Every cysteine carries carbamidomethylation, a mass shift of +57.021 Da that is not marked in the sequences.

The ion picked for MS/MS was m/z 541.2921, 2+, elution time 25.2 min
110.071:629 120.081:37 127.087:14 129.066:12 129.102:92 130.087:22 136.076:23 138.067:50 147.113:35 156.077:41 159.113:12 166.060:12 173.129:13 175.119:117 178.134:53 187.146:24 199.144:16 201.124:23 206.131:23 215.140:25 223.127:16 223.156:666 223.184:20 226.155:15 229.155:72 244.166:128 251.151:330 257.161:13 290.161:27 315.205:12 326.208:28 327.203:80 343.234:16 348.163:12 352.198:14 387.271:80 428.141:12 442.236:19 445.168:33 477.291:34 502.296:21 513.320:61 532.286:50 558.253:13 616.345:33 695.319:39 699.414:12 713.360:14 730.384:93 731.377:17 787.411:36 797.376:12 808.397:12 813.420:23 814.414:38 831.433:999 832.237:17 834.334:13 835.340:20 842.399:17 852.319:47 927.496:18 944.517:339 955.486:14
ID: HITNNDIVR
Confidence in the match: 99%
Other contenders: -
Modifications: none | Formula: C45H76N16O15 | Precursor mass error: +1.9 ppm | Bonds covered: 8 of 8 | Organism: Danio rerio | Precursor neutral mass: 1080.570 Da | Order not shown by the fragments: none
Ion assignments:
110.071 629 immonium H
120.081 37 unassigned
127.087 14 unassigned
129.066 12 unassigned
129.102 92 unassigned
130.087 22 unassigned
136.076 23 unassigned
138.067 50 unassigned
147.113 35 unassigned
156.077 41 unassigned
159.113 12 unassigned
166.060 12 unassigned
173.129 13 unassigned
175.119 117 y1
178.134 53 unassigned
187.146 24 internal IT-CO
199.144 16 unassigned
201.124 23 unassigned
206.131 23 unassigned
215.140 25 internal IT
223.127 16 unassigned
223.156 666 a2
223.184 20 unassigned
226.155 15 unassigned
229.155 72 unassigned
244.166 128 unassigned
251.151 330 b2
257.161 13 y2-NH3
290.161 27 unassigned
315.205 12 unassigned
326.208 28 unassigned
327.203 80 unassigned
343.234 16 unassigned
348.163 12 b6 2+
352.198 14 b3
387.271 80 y3
428.141 12 unassigned
442.236 19 unassigned
445.168 33 internal TNND
477.291 34 unassigned
502.296 21 y4
513.320 61 unassigned
532.286 50 precursor-H2O 2+
558.253 13 unassigned
616.345 33 y5
695.319 39 unassigned
699.414 12 unassigned
713.360 14 y6-NH3
730.384 93 y6
731.377 17 unassigned
787.411 36 unassigned
797.376 12 unassigned
808.397 12 b7
813.420 23 y7-H2O
814.414 38 y7-NH3
831.433 999 y7
832.237 17 unassigned
834.334 13 unassigned
835.340 20 unassigned
842.399 17 unassigned
852.319 47 unassigned
927.496 18 y8-NH3
944.517 339 y8
955.486 14 unassigned

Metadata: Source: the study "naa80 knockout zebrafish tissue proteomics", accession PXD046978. Organism(s): Danio rerio. Sample conditions: material: gut; genotype: wild type. The sample was digested using trypsin. Spectra were acquired by HCD fragmentation; the instrument was Orbitrap Exploris 480.